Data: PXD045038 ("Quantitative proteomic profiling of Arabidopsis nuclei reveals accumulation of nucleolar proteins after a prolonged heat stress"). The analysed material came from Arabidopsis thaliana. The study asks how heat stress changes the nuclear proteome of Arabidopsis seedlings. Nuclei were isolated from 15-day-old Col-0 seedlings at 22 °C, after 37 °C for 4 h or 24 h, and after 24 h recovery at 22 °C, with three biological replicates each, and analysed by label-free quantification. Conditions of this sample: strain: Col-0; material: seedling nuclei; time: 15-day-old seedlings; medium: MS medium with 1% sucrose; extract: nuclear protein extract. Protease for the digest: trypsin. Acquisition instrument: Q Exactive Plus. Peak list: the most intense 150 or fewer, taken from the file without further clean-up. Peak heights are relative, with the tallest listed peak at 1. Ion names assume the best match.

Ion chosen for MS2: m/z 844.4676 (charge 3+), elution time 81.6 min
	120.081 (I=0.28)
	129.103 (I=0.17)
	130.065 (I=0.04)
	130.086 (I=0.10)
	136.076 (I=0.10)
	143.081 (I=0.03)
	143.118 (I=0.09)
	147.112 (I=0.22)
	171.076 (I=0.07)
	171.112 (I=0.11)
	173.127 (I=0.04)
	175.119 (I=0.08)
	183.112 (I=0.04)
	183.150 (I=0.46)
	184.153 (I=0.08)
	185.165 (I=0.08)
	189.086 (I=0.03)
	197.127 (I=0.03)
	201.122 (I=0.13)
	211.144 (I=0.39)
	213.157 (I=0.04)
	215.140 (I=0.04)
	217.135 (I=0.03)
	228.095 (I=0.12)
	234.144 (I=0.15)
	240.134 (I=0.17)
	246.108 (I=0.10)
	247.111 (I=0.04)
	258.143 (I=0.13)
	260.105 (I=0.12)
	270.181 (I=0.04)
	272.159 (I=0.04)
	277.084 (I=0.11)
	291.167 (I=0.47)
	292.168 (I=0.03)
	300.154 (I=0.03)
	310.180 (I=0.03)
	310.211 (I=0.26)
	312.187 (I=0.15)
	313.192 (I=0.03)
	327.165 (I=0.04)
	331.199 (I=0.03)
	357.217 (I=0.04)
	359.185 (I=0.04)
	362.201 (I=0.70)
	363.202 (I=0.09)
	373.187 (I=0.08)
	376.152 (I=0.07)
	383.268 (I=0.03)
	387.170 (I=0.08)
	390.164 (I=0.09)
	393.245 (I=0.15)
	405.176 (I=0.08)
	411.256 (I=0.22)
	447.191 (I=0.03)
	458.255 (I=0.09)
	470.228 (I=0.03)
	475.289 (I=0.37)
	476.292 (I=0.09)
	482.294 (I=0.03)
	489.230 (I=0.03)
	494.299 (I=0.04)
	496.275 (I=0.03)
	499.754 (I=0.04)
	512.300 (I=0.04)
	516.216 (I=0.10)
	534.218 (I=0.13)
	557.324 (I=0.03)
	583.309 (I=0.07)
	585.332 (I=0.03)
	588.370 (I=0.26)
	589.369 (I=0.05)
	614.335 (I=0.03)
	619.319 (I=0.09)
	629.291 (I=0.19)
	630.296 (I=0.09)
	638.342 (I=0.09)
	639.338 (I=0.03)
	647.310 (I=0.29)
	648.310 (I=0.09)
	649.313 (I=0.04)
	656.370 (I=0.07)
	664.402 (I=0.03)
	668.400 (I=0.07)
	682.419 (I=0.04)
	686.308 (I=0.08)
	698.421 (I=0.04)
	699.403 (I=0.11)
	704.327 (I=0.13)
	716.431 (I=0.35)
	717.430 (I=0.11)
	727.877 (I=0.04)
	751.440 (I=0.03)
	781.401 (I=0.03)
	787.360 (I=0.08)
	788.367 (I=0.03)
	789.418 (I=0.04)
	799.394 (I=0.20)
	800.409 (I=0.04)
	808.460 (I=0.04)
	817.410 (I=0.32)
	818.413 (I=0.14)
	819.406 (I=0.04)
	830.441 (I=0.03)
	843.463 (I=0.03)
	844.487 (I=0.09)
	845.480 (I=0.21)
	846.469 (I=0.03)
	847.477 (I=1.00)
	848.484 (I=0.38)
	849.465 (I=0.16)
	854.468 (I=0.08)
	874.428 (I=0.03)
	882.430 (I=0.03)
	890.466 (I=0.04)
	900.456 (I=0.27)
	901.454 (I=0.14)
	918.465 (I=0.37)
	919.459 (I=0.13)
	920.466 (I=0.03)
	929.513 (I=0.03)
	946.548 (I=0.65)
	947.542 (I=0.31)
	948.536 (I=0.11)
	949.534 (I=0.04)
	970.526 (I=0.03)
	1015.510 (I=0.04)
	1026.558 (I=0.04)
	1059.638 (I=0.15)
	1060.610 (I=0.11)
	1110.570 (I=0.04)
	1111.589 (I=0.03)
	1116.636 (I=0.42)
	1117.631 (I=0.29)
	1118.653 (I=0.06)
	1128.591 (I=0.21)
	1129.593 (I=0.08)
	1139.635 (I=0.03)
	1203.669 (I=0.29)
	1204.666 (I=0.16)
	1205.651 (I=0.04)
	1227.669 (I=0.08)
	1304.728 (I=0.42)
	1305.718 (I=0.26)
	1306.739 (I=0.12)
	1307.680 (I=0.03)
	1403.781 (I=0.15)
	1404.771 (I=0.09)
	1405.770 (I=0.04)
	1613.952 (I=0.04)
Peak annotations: 147.112 (y1 +K), 234.144 (y2 +S), 291.167 (y3 +G), 362.201 (y4 +A), 475.289 (y5 +L), 588.370 (y6 +L), 716.431 (y7 +Q), 847.477 (y8 +M), 946.548 (y9 +V), 1059.638 (y10 +L), 1116.636 (y11 +G), 1203.669 (y12 +S), 1304.728 (y13 +T), 1403.781 (y14 +V), 1613.952 (y16 +PI), 258.143 (b3 +GTV), 405.176 (b4 +M[Oxidation]), 534.218 (b5 +E), 647.310 (b6 +L), 704.327 (b7 +G), 817.410 (b8 +I), 918.465 (b9 +T), 1015.510 (b10 +P), 1128.591 (b11 +I), 1227.669 (b12 +V), 129.103 (y1-H2O), 130.086 (y1-NH3), 458.255 (y5-NH3), 698.421 (y7-H2O), 699.403 (y7-NH3), 830.441 (y8-NH3), 929.513 (y9-NH3), 849.465 (y17-NH3++), 240.134 (b3-H2O), 387.170 (b4-H2O), 516.216 (b5-H2O), 583.309 (b6-CH4SO), 629.291 (b6-H2O), 686.308 (b7-H2O), 799.394 (b8-H2O), 900.456 (b9-H2O), 1110.570 (b11-H2O), 789.418 (a8), 890.466 (a9), 143.118 (internal-LG-CO), 171.076 (internal-TS-H2O), 171.112 (internal-LG), 173.127 (internal-TV-CO), 183.112 (internal-TV-H2O), 183.150 (internal-PI-CO), 185.165 (internal-IV-CO), 189.086 (internal-TS), 197.127 (internal-IT-H2O), 201.122 (internal-TV), 211.144 (internal-PI), 213.157 (internal-IV), 215.140 (internal-IT), 228.095 (internal-TSG-H2O), 246.108 (internal-TSG), 247.111 (internal-VM[Oxidation]), 260.105 (internal-MQ), 270.181 (internal-GLV), 272.159 (internal-GIT), 277.084 (internal-M[Oxidation]E), 300.154 (internal-ELG), 310.211 (internal-PIV), 373.187 (internal-MQL), 376.152 (internal-VM[Oxidation]E), 411.256 (internal-TPIV), 447.191 (internal-M[Oxidation]ELG), 184.153 (internal-PI-CO isotope), 292.168 (y3 isotope), 363.202 (y4 isotope), 476.292 (y5 isotope), 589.369 (y6 isotope), 630.296 (b6-H2O isotope), 648.310 (b6 isotope), 649.313 (b6 2nd isotope), 717.430 (y7 isotope), 818.413 (b8 isotope), 848.484 (y8 isotope), 901.454 (b9-H2O isotope), 1117.631 (y11 isotope), 1129.593 (b11 isotope), 1204.666 (y12 isotope)
Sequences that fit:
1) GTVM[Oxidation]ELGITPIVTSGLVMQLLAGSK - almost certain
PTMs: oxidation on M4
Molecular formula: C111H195N27O35S2
Monoisotopic mass: 2530.3750 Da
Matched intensity: 77%
Bond coverage: 22 of 24
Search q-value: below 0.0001
Precursor neutral mass: 2530.381 Da